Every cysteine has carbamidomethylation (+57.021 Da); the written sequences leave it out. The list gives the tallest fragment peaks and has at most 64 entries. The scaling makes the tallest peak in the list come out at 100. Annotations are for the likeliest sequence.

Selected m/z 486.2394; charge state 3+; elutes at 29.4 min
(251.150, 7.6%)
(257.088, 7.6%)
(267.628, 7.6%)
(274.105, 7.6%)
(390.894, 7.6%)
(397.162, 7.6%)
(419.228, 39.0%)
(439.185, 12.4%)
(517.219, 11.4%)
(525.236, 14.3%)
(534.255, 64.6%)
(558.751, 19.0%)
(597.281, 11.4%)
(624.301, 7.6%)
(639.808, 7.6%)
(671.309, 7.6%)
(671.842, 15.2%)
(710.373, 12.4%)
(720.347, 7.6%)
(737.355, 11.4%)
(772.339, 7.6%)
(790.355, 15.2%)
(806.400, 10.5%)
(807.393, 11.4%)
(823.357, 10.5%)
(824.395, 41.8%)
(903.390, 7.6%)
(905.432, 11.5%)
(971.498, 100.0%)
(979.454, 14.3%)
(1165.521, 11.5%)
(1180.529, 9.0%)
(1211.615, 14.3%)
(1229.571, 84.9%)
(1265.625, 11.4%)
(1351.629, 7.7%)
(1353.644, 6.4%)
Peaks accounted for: 419.23 is y4 | 534.26 is y5 +D | 267.63 is y5^2+ | 720.35 is y7 +SV | 558.75 is y11^2+ | 1229.57 is y12 +I | 671.84 is y13^2+ +I | 737.36 is b7 | 824.40 is b8 +S | 517.22 is y5-NH3 | 905.43 is b9-H2O | 251.15 is IH internal | 274.11 is DSA internal
Putative IDs: {"NIIHGSDSVDSANK": "99%"}
Modifications: none | Monoisotopic mass: 1455.6954 Da | Bond coverage: 7 of 13 | From protein: Nucleoside diphosphate kinase A2 (P70011) | Position in protein: 116-129 | Protein's organism: Xenopus laevis

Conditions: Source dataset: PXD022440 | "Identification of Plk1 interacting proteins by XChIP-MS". The specimen is from Xenopus laevis. Sample details: material: chromatin immunoprecipitate from sperm nuclei replicated in egg extract; extract: formaldehyde cross-linked chromatin immunoprecipitation, in-gel tryptic digest. Protease: trypsin. Instrument of acquisition: TripleTOF 4600.